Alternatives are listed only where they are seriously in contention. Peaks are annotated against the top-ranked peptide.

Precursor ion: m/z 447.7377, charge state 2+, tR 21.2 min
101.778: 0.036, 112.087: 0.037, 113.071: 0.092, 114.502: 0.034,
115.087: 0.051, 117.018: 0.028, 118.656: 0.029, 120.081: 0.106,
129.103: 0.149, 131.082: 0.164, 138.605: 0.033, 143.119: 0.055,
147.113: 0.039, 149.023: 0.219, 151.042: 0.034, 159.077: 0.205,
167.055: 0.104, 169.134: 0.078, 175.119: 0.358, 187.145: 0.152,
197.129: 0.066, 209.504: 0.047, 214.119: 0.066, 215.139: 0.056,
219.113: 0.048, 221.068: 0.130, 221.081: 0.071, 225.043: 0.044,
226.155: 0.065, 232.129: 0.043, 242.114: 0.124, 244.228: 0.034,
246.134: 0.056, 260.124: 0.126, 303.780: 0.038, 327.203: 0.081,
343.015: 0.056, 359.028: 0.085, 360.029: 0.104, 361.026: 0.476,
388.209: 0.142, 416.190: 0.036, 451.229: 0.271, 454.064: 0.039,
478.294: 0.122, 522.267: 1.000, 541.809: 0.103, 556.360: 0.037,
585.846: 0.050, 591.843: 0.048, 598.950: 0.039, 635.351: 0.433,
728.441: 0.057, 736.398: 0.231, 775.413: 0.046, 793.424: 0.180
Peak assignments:
112.087 Imm-R-NH3
120.081 Imm-F
131.082 a2
159.077 b2
175.119 y1
187.145 internal TL-CO
197.129 internal TL-H2O
215.139 internal TL
219.113 internal AF
232.129 a3
242.114 b3-H2O
260.124 b3
388.209 y7-H2O++
451.229 y3
522.267 y4
635.351 y5
736.398 y6
775.413 y7-H2O
793.424 y7
Ranking:
1) TGTLAFER [high]
Mods: none
Precursor mass error: +0.2 ppm
Share of listed intensity explained: 57%
Species: Homo sapiens
Neutral mass: 893.461 Da
Residues whose order the peaks leave open: F6-E7

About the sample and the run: Sample origin: Homo sapiens. Sample details: material: lung tissue, laser capture microdissected; clinical group: idiopathic pulmonary fibrosis. The protein sample was treated with trypsin for digestion. For these measurements the instrument was Q Exactive HF and fragmentation was done by HCD.